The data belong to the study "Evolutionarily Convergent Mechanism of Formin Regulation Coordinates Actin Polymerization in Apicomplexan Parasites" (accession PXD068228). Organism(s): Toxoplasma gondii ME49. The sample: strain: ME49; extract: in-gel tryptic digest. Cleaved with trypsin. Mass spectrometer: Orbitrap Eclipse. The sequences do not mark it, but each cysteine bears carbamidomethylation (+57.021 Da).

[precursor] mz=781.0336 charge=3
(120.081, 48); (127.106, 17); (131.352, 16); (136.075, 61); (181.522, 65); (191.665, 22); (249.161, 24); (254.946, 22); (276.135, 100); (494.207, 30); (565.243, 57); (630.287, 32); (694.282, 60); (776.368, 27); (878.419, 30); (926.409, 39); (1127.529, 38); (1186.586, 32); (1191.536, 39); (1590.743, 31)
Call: FQVPLTFMADPSEALEAGDM[+15.9949]R
ID confidence: good
Could also be: none
Mods: oxidation on M20; Molecular formula: C102H157N25O34S2; Matched intensity: 55%; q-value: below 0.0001; Protein: Endonuclease/exonuclease/phosphatase family protein (TGME49_293190, A0A125YFF2); Protein positions: 638-658; Precursor neutral mass: 2340.079 Da
Peak assignments: {"F immonium": 120.08, "b2": 276.14, "y4": 494.21, "y5": 565.24, "y6-64": 630.29, "y6": 694.28, "y8": 878.42, "y17-18^2+": 926.41, "y11": 1191.54}